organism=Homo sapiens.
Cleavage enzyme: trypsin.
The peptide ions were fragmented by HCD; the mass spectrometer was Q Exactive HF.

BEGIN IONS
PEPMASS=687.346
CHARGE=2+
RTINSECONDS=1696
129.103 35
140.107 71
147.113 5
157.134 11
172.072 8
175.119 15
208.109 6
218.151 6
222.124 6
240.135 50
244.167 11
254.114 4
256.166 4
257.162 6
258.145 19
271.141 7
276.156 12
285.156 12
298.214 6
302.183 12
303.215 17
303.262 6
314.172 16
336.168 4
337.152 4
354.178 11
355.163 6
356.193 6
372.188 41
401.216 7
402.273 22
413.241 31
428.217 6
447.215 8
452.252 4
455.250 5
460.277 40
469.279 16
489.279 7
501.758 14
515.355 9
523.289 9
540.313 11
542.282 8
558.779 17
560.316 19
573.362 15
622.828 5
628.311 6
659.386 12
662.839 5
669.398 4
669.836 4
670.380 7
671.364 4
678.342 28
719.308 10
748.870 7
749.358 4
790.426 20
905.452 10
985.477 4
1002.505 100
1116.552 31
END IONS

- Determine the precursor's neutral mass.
  By the relation M = (m/z − 1.00728) × 2, M is 1372.677 Da.

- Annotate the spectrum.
  y(1) 175.119, y(2) 303.215, y(4) 489.279, y(5) 560.316, y(6) 659.386, y(7) 790.426, y(8) 905.452, y(9) 1002.505, y(9)^2+ 501.758, y(10) 1116.552, y(10)^2+ 558.779, y(11)^2+ 622.828, b(2) 258.145, b(3) 372.188, y(9)-17 985.477, b(2)-18 240.135, b(3)-18 354.178, b(3)-17 355.163, precursor-18^2+ 678.342

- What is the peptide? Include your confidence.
  EKNPDMVAGEKR (99%)

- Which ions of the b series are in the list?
  b2 and b3.